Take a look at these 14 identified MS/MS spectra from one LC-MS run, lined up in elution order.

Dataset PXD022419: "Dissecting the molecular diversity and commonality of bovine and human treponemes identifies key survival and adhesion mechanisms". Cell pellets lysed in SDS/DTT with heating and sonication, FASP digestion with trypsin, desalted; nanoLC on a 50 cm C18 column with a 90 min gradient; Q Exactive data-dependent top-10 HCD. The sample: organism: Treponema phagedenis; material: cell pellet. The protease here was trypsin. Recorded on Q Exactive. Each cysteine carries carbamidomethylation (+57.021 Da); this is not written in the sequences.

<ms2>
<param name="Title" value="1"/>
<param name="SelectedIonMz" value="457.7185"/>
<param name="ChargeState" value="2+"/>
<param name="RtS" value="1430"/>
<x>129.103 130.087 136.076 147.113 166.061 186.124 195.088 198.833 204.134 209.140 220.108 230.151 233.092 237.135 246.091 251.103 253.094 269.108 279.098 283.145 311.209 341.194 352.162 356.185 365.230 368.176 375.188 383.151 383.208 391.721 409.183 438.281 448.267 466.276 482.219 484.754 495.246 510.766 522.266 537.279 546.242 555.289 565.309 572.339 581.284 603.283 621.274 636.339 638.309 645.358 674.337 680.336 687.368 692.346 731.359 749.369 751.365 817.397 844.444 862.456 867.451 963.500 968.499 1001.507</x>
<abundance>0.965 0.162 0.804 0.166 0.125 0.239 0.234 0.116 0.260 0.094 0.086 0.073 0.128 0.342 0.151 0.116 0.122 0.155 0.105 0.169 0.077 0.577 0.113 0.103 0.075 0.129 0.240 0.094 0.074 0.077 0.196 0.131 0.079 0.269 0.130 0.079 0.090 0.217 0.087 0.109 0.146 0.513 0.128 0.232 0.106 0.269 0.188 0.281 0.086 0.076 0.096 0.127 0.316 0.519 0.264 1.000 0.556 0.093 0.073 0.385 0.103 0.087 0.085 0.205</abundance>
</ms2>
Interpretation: YDAM(ox)IASK (very high, 99%)
Monoisotopic mass: 913.4215 Da | Mass error: +1.0 ppm | Order not shown by the fragments: A3-S7
Fragment matches: 129.103 = y1-H2O+; 130.087 = y1-NH3+; 136.076 = imm Y; 147.113 = y1+; 251.103 = a2+; 279.098 = b2+; 572.339 = y6-CH4SO+; 636.339 = y6+; 687.368 = y7-CH4SO+; 751.365 = y7+
Probable second peptide in the scan: TKVHMNVGTIGHVDHGK [z=4] - 204.134 = y2+; 230.151 = b2+; 341.194 = y3+; 466.276 = b4+; 555.289 = y5+; 692.346 = y6+; 749.369 = y7+; 862.456 = y8+; 867.451 = b8+; 963.500 = y9+; 968.499 = b9+

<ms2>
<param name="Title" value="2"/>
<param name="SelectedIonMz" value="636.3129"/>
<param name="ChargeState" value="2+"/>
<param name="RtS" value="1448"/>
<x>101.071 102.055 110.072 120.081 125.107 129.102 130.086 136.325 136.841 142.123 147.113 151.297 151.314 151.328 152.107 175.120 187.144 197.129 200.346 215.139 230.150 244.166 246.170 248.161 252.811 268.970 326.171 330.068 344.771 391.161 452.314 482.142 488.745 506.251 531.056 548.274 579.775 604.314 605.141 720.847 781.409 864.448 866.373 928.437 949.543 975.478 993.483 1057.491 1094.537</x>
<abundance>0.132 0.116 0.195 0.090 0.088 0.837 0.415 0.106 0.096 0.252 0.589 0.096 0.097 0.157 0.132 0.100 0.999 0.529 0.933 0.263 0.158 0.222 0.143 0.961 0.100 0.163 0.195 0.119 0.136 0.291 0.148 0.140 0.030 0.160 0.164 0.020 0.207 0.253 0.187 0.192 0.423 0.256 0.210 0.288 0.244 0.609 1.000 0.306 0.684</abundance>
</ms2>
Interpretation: LTEM(ox)FKEETK (very high, 99%)
Monoisotopic mass: 1270.6115 Da | Mass error: -0.2 ppm | Order not shown by the fragments: F5-K6
Fragment matches: 102.055 = imm E; 120.081 = imm F; 129.102 = y1-H2O+; 130.086 = y1-NH3+; 147.113 = y1+; 187.144 = a2+; 197.129 = b2-H2O+; 215.139 = b2+; 230.150 = y2-H2O+; 248.161 = y2+; 326.171 = b3-H2O+; 506.251 = y4+; 579.775 = y9++; 604.314 = parent-CH4SO++; 781.409 = y6+; 864.448 = y7-CH4SO+; 928.437 = y7+; 993.483 = y8-CH4SO+; 1057.491 = y8+; 1094.537 = y9-CH4SO+

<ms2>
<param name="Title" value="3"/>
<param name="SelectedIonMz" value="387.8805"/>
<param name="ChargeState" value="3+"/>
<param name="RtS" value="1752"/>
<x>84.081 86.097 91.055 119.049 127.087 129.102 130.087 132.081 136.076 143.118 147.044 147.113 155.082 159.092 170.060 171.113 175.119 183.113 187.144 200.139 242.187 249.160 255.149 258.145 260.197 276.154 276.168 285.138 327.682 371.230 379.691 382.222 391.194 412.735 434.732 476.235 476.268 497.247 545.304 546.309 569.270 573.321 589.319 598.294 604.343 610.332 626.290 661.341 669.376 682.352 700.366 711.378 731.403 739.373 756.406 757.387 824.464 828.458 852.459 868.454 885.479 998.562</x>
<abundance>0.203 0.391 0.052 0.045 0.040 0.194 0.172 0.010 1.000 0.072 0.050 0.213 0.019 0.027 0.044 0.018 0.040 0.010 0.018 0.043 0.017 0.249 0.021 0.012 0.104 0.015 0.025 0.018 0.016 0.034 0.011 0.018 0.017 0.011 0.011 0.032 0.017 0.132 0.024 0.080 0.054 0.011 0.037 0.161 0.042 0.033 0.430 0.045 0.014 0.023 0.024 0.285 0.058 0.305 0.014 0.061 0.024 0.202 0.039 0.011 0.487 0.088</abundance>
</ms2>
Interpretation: YLGPARDELK (very high, 99%)
Monoisotopic mass: 1160.6190 Da | Mass error: +0.6 ppm | Order not shown by the fragments: A5-E8
Fragment matches: 84.081 = imm K-NH3; 86.097 = imm L/I; 127.087 = internal GP-CO; 129.102 = y1-H2O+; 130.087 = y1-NH3+; 136.076 = imm Y; 143.118 = internal LG-CO; 147.113 = y1+; 155.082 = internal GP; 171.113 = internal LG; 242.187 = y2-H2O+; 249.160 = a2+; 260.197 = y2+; 371.230 = y3-H2O+; 382.222 = internal GPAR; 434.732 = y8-NH3++; 569.270 = internal PARDE; 682.352 = internal PARDEL; 731.403 = y6+; 828.458 = y7+; 868.454 = y8-NH3+; 885.479 = y8+; 998.562 = y9+

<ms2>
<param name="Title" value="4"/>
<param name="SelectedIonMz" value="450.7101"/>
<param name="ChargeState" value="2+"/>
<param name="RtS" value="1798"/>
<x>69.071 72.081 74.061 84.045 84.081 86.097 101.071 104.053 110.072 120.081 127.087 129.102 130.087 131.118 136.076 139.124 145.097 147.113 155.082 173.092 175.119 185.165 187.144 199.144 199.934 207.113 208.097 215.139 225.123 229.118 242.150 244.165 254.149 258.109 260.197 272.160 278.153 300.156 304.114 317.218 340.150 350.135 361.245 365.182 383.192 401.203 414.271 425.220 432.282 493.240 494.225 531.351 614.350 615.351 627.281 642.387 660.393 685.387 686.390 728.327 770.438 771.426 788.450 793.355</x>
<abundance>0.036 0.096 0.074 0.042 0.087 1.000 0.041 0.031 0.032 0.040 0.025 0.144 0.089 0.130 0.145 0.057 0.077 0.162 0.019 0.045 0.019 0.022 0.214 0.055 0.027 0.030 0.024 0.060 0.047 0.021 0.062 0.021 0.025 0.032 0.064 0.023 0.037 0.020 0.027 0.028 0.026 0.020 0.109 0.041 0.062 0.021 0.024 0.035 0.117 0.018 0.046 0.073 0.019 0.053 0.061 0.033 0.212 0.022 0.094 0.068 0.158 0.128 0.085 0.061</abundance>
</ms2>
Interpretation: ATTSDFMK (high, 90%)
Monoisotopic mass: 899.4059 Da | Mass error: -0.2 ppm | Order not shown by the fragments: A1-T2, S4-D5
Fragment matches: 74.061 = imm T; 84.081 = imm K-NH3; 104.053 = imm M; 120.081 = imm F; 129.102 = y1-H2O+; 130.087 = y1-NH3+; 145.097 = a2+; 147.113 = y1+; 155.082 = b2-H2O+; 173.092 = b2+; 278.153 = y2+; 425.220 = y3+; 627.281 = y5+; 728.327 = y6+
Probable second peptide in the scan: IQEVATLK [z=2] - 242.150 = b2+; 260.197 = y2+; 361.245 = y3+; 432.282 = y4+; 531.351 = y5+; 660.393 = y6+; 788.450 = y7+

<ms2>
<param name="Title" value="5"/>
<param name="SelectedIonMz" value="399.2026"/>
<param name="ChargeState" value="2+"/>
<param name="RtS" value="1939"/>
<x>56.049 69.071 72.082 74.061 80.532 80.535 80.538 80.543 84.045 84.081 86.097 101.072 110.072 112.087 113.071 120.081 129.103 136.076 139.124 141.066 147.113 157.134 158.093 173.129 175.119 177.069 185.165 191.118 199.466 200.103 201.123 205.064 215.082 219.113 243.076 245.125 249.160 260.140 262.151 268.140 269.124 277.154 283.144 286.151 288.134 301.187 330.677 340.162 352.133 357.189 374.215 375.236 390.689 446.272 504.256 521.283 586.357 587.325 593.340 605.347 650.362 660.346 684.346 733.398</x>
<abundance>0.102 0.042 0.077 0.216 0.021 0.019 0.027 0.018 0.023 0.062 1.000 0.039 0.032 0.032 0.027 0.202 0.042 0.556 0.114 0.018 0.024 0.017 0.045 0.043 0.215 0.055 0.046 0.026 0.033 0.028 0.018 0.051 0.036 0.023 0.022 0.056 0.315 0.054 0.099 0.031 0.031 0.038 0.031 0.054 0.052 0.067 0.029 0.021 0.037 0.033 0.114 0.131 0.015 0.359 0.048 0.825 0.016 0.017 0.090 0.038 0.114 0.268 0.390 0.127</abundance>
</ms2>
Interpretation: M(ox)GFAISR (very high, 99%)
Monoisotopic mass: 796.3902 Da | Mass error: +0.6 ppm | Order not shown by the fragments: none
Fragment matches: 86.097 = imm L/I; 112.087 = imm R-NH3; 120.081 = imm F; 141.066 = b2-CH4SO+; 158.093 = y1-NH3+; 175.119 = y1+; 177.069 = a2+; 205.064 = b2+; 245.125 = y2-NH3+; 262.151 = y2+; 288.134 = b3-CH4SO+; 352.133 = b3+; 375.236 = y3+; 390.689 = parent-NH3++; 446.272 = y4+; 593.340 = y5+; 650.362 = y6+

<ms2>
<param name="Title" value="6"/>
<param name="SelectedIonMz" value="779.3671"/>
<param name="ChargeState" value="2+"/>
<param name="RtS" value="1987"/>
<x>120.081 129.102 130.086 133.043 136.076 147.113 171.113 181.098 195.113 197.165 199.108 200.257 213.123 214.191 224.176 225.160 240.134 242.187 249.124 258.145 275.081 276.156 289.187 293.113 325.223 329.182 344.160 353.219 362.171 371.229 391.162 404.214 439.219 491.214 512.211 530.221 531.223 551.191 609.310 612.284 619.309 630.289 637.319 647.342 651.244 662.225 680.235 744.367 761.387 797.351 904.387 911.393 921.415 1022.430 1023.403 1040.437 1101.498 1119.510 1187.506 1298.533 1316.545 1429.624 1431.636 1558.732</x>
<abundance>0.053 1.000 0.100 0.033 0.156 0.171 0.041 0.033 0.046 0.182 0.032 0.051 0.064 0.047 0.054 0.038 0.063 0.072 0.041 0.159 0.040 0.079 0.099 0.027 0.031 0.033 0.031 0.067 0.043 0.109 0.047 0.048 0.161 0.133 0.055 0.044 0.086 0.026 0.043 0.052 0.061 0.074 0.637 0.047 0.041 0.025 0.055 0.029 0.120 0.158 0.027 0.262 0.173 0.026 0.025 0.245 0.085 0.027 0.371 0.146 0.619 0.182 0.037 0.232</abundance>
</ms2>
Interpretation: KIEFENCPTYEK (very high, 99%)
Monoisotopic mass: 1556.7181 Da | Mass error: +1.0 ppm | Order not shown by the fragments: P8-T9
Fragment matches: 120.081 = imm F; 129.102 = y1-H2O+; 130.086 = y1-NH3+; 133.043 = imm C(cam); 136.076 = imm Y; 147.113 = y1+; 171.113 = internal PT-CO; 181.098 = internal PT-H2O; 199.108 = internal PT; 214.191 = a2+; 224.176 = b2-H2O+; 225.160 = b2-NH3+; 242.187 = b2+; 258.145 = y2-H2O+; 275.081 = internal NC; 276.156 = y2+; 293.113 = internal YE; 344.160 = internal PTY-H2O; 353.219 = b3-H2O+; 362.171 = internal PTY; 371.229 = b3+; 391.162 = internal FEN; 439.219 = y3+; 491.214 = internal PTYE; 512.211 = y8-NH3++; 551.191 = internal FENC; 619.309 = y5-H2O+; 637.319 = y5+; 647.342 = b5+; 761.387 = b6+; 797.351 = y6+; 904.387 = b7-NH3+; 911.393 = y7+; 921.415 = b7+; 1022.430 = y8-H2O+; 1023.403 = y8-NH3+; 1040.437 = y8+; 1101.498 = b9-H2O+; 1119.510 = b9+; 1187.506 = y9+; 1298.533 = y10-H2O+; 1316.545 = y10+; 1429.624 = y11+

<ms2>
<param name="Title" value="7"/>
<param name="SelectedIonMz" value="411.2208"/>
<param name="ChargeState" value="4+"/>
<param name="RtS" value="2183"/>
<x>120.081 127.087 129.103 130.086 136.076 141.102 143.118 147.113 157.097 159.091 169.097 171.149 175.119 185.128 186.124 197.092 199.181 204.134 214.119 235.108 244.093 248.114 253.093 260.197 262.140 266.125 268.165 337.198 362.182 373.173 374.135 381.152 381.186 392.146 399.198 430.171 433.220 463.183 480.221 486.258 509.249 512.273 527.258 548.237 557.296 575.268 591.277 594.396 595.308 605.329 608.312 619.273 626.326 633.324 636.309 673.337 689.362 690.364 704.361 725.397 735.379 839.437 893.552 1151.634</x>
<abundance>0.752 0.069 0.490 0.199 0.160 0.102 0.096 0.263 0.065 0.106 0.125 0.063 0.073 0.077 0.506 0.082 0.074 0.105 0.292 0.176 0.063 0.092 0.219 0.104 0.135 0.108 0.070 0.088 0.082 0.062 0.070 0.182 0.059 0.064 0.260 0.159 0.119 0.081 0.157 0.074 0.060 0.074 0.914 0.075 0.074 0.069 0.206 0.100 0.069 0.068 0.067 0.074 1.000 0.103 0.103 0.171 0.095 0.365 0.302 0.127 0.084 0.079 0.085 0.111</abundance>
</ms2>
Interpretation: IKEDFAVNVVGAHDK (very high, 99%)
Monoisotopic mass: 1640.8522 Da | Mass error: +1.1 ppm | Order not shown by the fragments: I1-D4, G11-A12
Fragment matches: 120.081 = imm F; 129.103 = y1-H2O+; 130.086 = y1-NH3+; 147.113 = y1+; 157.097 = internal VG; 186.124 = internal VN-CO; 214.119 = internal VN; 253.093 = internal HD; 262.140 = y2+; 266.125 = internal GAH; 373.173 = internal KED; 374.135 = internal EDF-H2O; 381.152 = internal GAHD; 381.186 = y3-H2O+; 392.146 = internal EDF; 399.198 = y3+; 463.183 = internal EDFA; 486.258 = b4+; 509.249 = y5-H2O+; 527.258 = y5+; 605.329 = a5+; 608.312 = y6-H2O+; 626.326 = y6+; 633.324 = b5+; 704.361 = b6+; 725.397 = y7+; 839.437 = y8+

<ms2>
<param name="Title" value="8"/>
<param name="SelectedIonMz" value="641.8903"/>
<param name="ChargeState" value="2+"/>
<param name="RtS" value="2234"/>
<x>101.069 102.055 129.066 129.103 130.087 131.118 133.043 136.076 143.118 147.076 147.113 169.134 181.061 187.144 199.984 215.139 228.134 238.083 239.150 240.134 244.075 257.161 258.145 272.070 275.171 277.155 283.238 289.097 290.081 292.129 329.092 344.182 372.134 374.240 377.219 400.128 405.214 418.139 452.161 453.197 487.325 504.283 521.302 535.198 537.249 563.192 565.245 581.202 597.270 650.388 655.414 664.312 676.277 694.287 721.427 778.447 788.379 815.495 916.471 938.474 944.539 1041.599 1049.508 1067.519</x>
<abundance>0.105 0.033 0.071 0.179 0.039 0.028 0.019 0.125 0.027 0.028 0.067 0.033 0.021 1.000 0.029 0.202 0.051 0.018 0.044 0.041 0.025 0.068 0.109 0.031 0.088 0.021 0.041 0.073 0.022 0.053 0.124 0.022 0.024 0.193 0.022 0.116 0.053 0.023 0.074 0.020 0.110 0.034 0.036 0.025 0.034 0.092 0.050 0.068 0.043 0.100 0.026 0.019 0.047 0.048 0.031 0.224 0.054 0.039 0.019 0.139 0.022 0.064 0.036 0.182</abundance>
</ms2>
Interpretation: LKPEALAVTVGGK (high, 90%)
Monoisotopic mass: 1281.7656 Da | Mass error: +0.3 ppm | Order not shown by the fragments: L1-K2, A5-G12
Fragment matches: 102.055 = imm E; 129.103 = y1-H2O+; 130.087 = y1-NH3+; 147.113 = y1+; 521.302 = y11++; 815.495 = y9+; 944.539 = y10+; 1041.599 = y11+
Probable second peptide in the scan: TIECGAYIVQK [z=2] - 215.139 = b2+; 275.171 = y2+; 344.182 = b3+; 374.240 = y3+; 487.325 = y4+; 650.388 = y5+; 721.427 = y6+; 778.447 = y7+; 938.474 = y8+; 1067.519 = y9+

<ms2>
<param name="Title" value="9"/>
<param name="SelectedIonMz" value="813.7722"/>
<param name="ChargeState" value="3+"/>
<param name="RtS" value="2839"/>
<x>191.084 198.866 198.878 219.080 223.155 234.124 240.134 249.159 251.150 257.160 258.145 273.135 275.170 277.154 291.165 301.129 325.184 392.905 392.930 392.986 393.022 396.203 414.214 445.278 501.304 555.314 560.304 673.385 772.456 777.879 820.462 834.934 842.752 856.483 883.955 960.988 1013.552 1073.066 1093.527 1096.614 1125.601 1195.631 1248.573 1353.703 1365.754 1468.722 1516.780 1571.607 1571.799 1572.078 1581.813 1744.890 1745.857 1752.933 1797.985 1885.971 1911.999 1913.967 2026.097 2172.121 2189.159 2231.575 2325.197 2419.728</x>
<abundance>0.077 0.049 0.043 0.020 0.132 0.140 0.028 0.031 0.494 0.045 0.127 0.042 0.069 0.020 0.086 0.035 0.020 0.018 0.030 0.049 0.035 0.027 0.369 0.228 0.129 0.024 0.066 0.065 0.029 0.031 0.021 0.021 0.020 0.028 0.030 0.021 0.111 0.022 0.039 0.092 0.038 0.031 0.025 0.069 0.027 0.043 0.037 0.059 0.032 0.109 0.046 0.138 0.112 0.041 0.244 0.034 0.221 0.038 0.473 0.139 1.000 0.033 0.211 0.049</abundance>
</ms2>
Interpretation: IHYLDSAATSQRPQVVLDGLQK (high, 90%)
Monoisotopic mass: 2438.2918 Da | Mass error: +1.2 ppm | Order not shown by the fragments: I1-H2, L4-D5, S6-A7, A8-V15, G19-L20, Q21-K22
Fragment matches: 223.155 = a2+; 249.159 = internal YL-CO; 251.150 = b2+; 257.160 = y2-H2O+; 258.145 = y2-NH3+; 273.135 = internal HY-CO; 275.170 = y2+; 277.154 = internal YL; 301.129 = internal HY; 396.203 = b3-H2O+; 414.214 = b3+; 445.278 = y4+; 560.304 = y5+; 673.385 = y6+; 772.456 = y7+; 820.462 = y15++; 883.955 = b16++; 1013.552 = y19++; 1797.985 = y17+; 2026.097 = y19+; 2172.121 = y20-NH3+; 2189.159 = y20+

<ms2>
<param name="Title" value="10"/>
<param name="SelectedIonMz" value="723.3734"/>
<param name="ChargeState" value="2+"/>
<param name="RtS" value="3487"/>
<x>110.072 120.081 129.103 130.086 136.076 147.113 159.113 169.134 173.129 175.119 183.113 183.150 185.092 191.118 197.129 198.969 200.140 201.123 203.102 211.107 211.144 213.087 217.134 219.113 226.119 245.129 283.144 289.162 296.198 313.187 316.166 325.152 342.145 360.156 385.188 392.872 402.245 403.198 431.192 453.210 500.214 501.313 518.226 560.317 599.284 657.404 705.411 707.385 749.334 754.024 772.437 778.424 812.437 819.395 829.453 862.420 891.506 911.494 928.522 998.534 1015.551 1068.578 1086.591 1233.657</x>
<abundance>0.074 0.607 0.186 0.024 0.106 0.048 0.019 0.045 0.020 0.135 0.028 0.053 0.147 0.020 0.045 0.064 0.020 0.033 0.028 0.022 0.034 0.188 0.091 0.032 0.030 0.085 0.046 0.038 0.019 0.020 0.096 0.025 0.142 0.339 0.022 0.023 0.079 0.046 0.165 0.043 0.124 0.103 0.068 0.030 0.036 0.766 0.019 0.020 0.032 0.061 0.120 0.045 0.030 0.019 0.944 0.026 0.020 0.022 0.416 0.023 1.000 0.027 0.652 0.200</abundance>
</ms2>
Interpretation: DPFASVGDGVVLNR (very high, 99%)
Monoisotopic mass: 1444.7310 Da | Mass error: +0.8 ppm | Order not shown by the fragments: D1-P2, G9-V10
Fragment matches: 120.081 = imm F; 175.119 = y1+; 185.092 = a2+; 191.118 = internal FA-CO; 213.087 = b2+; 217.134 = internal PF-CO; 219.113 = internal FA; 245.129 = internal PF; 289.162 = y2+; 316.166 = internal PFA; 342.145 = b3-H2O+; 360.156 = b3+; 402.245 = y3+; 403.198 = a4+; 431.192 = b4+; 500.214 = b5-H2O+; 501.313 = y4+; 518.226 = b5+; 599.284 = b6-H2O+; 657.404 = y6+; 772.437 = y7+; 829.453 = y8+; 911.494 = y9-NH3+; 928.522 = y9+; 998.534 = y10-NH3+; 1015.551 = y10+; 1068.578 = y11-H2O+; 1086.591 = y11+; 1233.657 = y12+

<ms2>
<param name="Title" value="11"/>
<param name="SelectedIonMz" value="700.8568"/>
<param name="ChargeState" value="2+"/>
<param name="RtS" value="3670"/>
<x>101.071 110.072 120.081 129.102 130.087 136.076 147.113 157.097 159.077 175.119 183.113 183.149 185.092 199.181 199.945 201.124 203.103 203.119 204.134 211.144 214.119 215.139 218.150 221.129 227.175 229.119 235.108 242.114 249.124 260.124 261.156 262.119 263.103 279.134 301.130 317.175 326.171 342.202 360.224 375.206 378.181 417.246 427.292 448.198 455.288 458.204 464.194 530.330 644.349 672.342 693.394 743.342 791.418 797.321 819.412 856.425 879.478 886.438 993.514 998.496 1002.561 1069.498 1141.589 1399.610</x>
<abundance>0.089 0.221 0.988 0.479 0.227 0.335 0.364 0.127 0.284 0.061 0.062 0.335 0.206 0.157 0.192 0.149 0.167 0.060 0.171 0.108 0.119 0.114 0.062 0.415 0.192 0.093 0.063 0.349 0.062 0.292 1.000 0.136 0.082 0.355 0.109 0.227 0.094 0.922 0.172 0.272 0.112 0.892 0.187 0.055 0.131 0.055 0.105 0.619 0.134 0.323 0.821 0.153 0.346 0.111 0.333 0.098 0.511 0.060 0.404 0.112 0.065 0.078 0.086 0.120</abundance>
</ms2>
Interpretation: TTLSAAITTYCAK (high, 90%)
Monoisotopic mass: 1399.7017 Da | Mass error: -1.9 ppm | Order not shown by the fragments: L3-S4, T8-Y10
Fragment matches: 129.102 = y1-H2O+; 130.087 = y1-NH3+; 136.076 = imm Y; 147.113 = y1+; 185.092 = b2-H2O+; 201.124 = y2-NH3+; 203.103 = b2+; 218.150 = y2+; 378.181 = y3+; 743.342 = y6+; 856.425 = y7+; 998.496 = y9+

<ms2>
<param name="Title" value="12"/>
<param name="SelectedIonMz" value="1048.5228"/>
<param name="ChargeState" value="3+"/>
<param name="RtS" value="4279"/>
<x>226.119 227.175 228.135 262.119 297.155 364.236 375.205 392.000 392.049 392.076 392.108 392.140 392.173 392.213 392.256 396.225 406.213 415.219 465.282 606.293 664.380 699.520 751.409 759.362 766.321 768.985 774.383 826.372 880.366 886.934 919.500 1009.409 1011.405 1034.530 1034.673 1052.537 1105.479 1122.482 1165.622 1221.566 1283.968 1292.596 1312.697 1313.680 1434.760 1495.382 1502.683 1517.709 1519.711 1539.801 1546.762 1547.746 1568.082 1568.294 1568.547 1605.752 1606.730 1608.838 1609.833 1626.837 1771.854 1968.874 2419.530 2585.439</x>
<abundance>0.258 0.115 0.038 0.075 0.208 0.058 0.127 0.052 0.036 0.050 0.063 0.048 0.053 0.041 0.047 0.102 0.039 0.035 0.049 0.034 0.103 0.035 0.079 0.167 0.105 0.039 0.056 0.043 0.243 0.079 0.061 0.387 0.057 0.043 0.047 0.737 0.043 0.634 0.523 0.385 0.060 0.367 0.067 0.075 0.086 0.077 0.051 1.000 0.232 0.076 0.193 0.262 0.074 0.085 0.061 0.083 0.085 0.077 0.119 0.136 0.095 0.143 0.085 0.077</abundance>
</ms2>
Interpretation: LLHTAQSSVDIFNLSPQAVLENCAEQMK (very high, 99%)
Monoisotopic mass: 3142.5427 Da | Mass error: +1.2 ppm | Order not shown by the fragments: A5-Q6, S8-D10, N13-L14, P16-Q17, A24-E25, Q26-K28
Fragment matches: 226.119 = internal PQ; 227.175 = b2+; 228.135 = internal NL; 262.119 = internal FN; 297.155 = internal PQA; 364.236 = b3+; 375.205 = internal IFN; 396.225 = internal PQAV; 406.213 = y3+; 415.219 = internal SVDI; 465.282 = b4+; 606.293 = y5+; 664.380 = b6+; 751.409 = b7+; 759.362 = y13++; 766.321 = y6+; 880.366 = y7+; 919.500 = b9-H2O+; 1009.409 = y8+; 1034.530 = b10-H2O+; 1052.537 = b10+; 1105.479 = y9-NH3+; 1122.482 = y9+; 1165.622 = b11+; 1221.566 = y10+; 1292.596 = y11+; 1312.697 = b12+; 1517.709 = y13+; 1539.801 = b14+; 1608.838 = b15-H2O+; 1609.833 = b15-NH3+; 1626.837 = b15+

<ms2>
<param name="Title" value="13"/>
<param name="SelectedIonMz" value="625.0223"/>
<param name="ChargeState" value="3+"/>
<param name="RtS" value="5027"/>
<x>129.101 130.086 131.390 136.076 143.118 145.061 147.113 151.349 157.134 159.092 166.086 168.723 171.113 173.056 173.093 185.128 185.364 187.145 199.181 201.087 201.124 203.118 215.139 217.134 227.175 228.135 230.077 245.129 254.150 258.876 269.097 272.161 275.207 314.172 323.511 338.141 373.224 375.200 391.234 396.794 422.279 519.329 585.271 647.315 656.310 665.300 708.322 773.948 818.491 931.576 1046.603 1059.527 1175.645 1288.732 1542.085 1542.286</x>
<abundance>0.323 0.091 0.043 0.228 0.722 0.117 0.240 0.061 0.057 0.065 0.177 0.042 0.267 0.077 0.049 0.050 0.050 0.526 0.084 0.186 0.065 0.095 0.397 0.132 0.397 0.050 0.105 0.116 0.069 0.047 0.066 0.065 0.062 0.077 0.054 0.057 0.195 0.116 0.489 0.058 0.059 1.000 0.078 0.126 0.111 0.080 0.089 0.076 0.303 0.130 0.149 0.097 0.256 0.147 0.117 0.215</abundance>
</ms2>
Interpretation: AVTLAELEDIWLPFKK (very high, 99%)
Monoisotopic mass: 1872.0397 Da | Mass error: +2.9 ppm | Order not shown by the fragments: A1-V2, L4-E6, W11-L12
Fragment matches: 129.101 = y1-H2O+; 130.086 = y1-NH3+; 143.118 = a2+; 147.113 = y1+; 159.092 = imm W; 171.113 = b2+; 254.150 = b3-H2O+; 272.161 = b3+; 275.207 = y2+; 314.172 = internal LAE; 373.224 = internal PFK; 422.279 = y3+; 519.329 = y4+; 818.491 = y6+; 931.576 = y7+; 1046.603 = y8+; 1175.645 = y9+; 1288.732 = y10+

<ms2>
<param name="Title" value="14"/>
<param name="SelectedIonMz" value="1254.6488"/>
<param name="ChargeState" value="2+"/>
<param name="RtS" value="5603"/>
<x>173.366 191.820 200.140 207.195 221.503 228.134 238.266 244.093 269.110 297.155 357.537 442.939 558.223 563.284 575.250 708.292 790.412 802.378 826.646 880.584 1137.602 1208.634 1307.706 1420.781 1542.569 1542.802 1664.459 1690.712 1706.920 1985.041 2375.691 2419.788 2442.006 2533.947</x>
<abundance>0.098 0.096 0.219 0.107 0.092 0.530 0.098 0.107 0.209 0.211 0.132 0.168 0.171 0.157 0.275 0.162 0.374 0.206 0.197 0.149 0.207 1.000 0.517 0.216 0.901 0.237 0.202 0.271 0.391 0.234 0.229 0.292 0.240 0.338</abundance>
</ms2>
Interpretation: NISMENINTALVAYLANLDMVAK (high, 90%)
Monoisotopic mass: 2507.2764 Da | Mass error: +2.7 ppm | Order not shown by the fragments: N1-I2, S3-E5, N6-I7, N8-A10, Y14-A16, N17-L18, D19-K23
Fragment matches: 200.140 = a2+; 228.134 = b2+; 244.093 = internal EN; 297.155 = b3-H2O+; 558.223 = b5-NH3+; 563.284 = y5+; 575.250 = b5+; 790.412 = y7+; 802.378 = b7+; 1137.602 = y10+; 1208.634 = y11+; 1307.706 = y12+; 1420.781 = y13+; 1706.920 = y16+